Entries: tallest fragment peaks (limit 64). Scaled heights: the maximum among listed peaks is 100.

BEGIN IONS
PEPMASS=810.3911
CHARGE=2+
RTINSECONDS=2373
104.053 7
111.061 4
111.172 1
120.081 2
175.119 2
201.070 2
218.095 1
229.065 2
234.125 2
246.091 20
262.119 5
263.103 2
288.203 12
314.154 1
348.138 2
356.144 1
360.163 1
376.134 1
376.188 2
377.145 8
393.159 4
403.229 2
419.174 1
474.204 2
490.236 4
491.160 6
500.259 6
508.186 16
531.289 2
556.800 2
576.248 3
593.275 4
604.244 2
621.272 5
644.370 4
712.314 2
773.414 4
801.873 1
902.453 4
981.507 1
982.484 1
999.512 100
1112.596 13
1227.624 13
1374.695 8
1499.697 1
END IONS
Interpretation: MNFDLPEELQDIR (confidence 99%)
Modifications: none; Calculated mass: 1618.7661 Da; Mass error: +0.9 ppm; Bonds covered: 11 of 12; From protein: Glutaryl-CoA dehydrogenase (Non-decarboxylating) (SAMN02745219_00003, A0A1M6A4N6); Location: 1-13
Annotated peaks:
y8	999.512
b2	246.091
b4	508.186
y10	1227.624
y9	1112.596
y2	288.203
y11	1374.695
int NFD	377.145
M immonium	104.053
y8++	500.259
b4-NH3	491.160
int NF	262.119
b5	621.272
b3	393.159
a5	593.275
y5	644.370
y6	773.414
y7	902.453
y4	531.289
int FDL	376.188
y3	403.229
b2-NH3	229.065
y9++	556.800
int FD	263.103
int PEELQD	712.314
b5-NH3	604.244
F immonium	120.081
y1	175.119
int NF-CO	234.125
y8-NH3	982.484
a2	218.095
b3-NH3	376.134
y8-H2O	981.507
int PEE	356.144
prec-NH3++	801.873

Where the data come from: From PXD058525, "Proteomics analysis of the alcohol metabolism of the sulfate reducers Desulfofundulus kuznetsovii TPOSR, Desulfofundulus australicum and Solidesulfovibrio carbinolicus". Mid-exponential cells pelleted, sonicated, reduced (DTT), urea-denatured, acrylamide-alkylated, protein aggregation capture on magnetic beads, on-bead trypsin digestion, C8 cleanup; label-free nLC-MS/MS on Orbitrap Exploris 480. Experimental condition: organism: Desulfofundulus kuznetsovii; strain: TPOSR; material: cells; genotype: wild type; treatment: electron donor: butanol; dose: 5 mM; medium: sulfate basal medium with cobalt and vitamin B12; time: mid-exponential phase; setting: 55 °C. Digest: trypsin. Data were collected with HCD fragmentation on Orbitrap Exploris 480.